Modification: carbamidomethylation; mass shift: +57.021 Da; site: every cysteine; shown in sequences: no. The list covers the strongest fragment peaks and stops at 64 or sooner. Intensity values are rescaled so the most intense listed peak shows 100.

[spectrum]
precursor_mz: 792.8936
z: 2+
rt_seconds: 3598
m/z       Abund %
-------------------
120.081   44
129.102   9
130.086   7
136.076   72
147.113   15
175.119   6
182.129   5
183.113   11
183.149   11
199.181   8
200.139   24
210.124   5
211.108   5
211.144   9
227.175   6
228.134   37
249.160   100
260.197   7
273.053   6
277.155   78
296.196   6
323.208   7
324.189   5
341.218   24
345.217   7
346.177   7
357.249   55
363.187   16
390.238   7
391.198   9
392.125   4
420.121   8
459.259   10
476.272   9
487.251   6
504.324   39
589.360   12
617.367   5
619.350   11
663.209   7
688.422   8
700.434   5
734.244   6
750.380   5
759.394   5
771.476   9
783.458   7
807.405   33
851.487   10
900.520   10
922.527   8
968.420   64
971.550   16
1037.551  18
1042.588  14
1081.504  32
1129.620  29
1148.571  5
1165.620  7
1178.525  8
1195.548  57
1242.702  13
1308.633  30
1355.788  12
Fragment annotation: immonium F (120.081) | y1-H2O (129.102) | y1-NH3 (130.086) | immonium Y (136.076) | y1 (147.113) | PI-CO internal (183.149) | LI-CO internal (199.181) | PI internal (211.144) | LI internal (227.175) | a2 (249.160) | y2 (260.197) | b2 (277.155) | y3 (357.249) | b3 (390.238) | b4-H2O (487.251) | y5 (619.350) | y6 (750.380) | y7 (807.405) | y10-NH3 (1178.525) | y10 (1195.548) | y11 (1308.633)
Putative peptide: YLIN(deam)LCGMDFPIK [99%]
PTMs: deamidation on N4
Theoretical neutral mass: 1583.7728 Da
Bond coverage: 8 of 12
Protein's organism: Homo sapiens
Observed mass: 1583.773 Da
Residues the ladder does not order: Y1-L2, N4-C6, D9-F10

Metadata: The sample was taken from Homo sapiens. Digestion of the proteins employed trypsin. Fragmentation = HCD.